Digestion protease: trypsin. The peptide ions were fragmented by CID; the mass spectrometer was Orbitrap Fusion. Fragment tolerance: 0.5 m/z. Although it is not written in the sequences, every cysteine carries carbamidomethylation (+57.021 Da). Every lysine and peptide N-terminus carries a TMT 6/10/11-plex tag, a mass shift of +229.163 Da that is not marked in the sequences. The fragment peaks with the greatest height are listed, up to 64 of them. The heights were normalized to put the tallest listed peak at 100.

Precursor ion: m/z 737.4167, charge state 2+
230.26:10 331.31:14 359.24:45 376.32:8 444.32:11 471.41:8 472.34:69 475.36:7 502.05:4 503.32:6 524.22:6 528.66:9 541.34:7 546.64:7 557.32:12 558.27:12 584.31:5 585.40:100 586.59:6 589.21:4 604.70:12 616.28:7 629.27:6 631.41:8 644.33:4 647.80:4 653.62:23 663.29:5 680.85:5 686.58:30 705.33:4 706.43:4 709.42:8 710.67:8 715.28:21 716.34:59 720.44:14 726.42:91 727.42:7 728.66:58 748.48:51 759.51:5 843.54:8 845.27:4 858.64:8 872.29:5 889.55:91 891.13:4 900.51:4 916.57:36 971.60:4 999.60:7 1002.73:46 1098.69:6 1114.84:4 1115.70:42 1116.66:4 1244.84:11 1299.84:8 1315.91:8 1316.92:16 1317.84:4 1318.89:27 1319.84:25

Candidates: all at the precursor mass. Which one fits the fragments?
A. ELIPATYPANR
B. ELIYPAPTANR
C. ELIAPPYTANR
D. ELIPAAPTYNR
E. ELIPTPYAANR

B fits best.

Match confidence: secure, 99%
Ions assigned:
a1	331.31
b1	359.24
a2	444.32
b2	472.34
y9(2+)	502.05
y5-NH3	541.34
a3	557.32
b3	585.40
b3 13C	586.59
y6	629.27
y7-NH3	709.42
a4	720.44
y7	726.42
y7 13C	727.42
parent-H2O(2+)	728.66
b4	748.48
y8	889.55
b6	916.57
y9	1002.73
y10-NH3	1098.69
y10	1115.70
y10 13C	1116.66
b10	1299.84